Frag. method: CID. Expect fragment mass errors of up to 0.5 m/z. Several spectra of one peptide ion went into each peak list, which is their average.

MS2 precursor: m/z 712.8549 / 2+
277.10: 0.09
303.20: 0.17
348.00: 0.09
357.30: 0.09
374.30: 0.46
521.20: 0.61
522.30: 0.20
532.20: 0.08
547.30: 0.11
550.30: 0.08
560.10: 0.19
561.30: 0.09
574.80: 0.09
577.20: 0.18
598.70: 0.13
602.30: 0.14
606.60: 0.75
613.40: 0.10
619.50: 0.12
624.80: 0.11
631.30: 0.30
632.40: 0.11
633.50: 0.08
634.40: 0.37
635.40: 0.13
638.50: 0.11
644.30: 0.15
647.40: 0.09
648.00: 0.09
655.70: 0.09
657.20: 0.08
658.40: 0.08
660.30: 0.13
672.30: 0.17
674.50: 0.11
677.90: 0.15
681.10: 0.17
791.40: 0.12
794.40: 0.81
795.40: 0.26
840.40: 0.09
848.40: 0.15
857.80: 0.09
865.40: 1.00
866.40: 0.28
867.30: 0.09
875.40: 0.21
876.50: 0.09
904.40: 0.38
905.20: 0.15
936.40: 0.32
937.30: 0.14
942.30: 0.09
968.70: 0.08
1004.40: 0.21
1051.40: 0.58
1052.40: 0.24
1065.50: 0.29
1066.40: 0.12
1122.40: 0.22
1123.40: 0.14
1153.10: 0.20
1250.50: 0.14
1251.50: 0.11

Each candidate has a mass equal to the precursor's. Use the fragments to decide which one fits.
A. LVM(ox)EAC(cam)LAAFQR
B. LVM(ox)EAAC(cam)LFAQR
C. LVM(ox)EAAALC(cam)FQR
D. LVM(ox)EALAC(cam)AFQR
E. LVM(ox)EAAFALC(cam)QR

Pick B, LVM(ox)EAAC(cam)LFAQR. Compare the matched b and y ions: 10 for A, 16 for B, 10 for C, 11 for D and 11 for E.

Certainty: almost certain, 99%
Peak assignments:
y2+ 303.20
y3+ 374.30
y4+ 521.20
y4+ 13C 522.30
a5+ 532.20
y10++ 606.60
b6+ 631.30
b6+ 13C 632.40
y5+ 634.40
y5+ 13C 635.40
b7+ 791.40
y6+ 794.40
y6+ 13C 795.40
y7-NH3+ 848.40
y7+ 865.40
y7+ 13C 866.40
b8+ 904.40
y8+ 936.40
y8+ 13C 937.30
b9+ 1051.40
b9+ 13C 1052.40
y9+ 1065.50
y9+ 13C 1066.40
b10+ 1122.40
b10+ 13C 1123.40
b11+ 1250.50
b11+ 13C 1251.50